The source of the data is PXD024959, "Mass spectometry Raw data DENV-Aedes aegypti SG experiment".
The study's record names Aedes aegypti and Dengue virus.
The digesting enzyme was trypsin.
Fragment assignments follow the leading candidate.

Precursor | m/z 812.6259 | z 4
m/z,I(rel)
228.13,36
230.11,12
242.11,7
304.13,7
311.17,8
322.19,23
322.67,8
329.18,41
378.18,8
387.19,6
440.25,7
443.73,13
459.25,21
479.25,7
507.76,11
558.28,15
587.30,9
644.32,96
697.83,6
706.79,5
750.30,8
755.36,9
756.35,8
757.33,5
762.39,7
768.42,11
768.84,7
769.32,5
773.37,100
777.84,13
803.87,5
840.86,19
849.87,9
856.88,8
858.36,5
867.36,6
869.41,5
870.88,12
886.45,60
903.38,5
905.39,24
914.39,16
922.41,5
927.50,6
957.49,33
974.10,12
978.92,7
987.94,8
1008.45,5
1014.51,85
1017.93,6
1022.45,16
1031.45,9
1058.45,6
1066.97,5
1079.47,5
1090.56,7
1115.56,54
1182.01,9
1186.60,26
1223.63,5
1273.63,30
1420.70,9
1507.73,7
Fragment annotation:
mz,ion
322.19,y2+ +FR
459.25,y3+ +H
587.30,y4+ +Q
644.32,y5+ +G
322.67,y5++
773.37,y6+ +E
387.19,y6++
886.45,y7+ +L
443.73,y7++
957.49,y8+ +A
479.25,y8++
1014.51,y9+ +G
507.76,y9++
1115.56,y10+ +T
558.28,y10++
1186.60,y11+ +A
1273.63,y12+ +S
1420.70,y13+ +F
1507.73,y14+ +S
1079.47,y19++
228.13,b3+ +GAV
329.18,b4+ +T
768.42,b8+
1090.56,b11+ +QGH
697.83,b14++ +C[+57.0215]GS
777.84,b15++ +C[+57.0215]
870.88,b16++ +W
914.39,b17++ +S
987.94,b18++ +F
1031.45,b19++ +S
1066.97,b20++ +A
755.36,y6-H2O+
756.35,y6-NH3+
378.18,y6-H2O++
311.17,b4-H2O+
768.84,b15-H2O++
905.39,b17-H2O++
978.92,b18-H2O++
1022.45,b19-H2O++
1058.45,b20-NH3++
230.11,internal ATG
440.25,internal PVKD
Plausible peptides:
* GAVTPVKDQGHC[+57.0215]GSC[+57.0215]WSFSATGALEGQHFR: 0.99
Calculated mass: 3246.4723 Da; Mass error: +0.7 ppm; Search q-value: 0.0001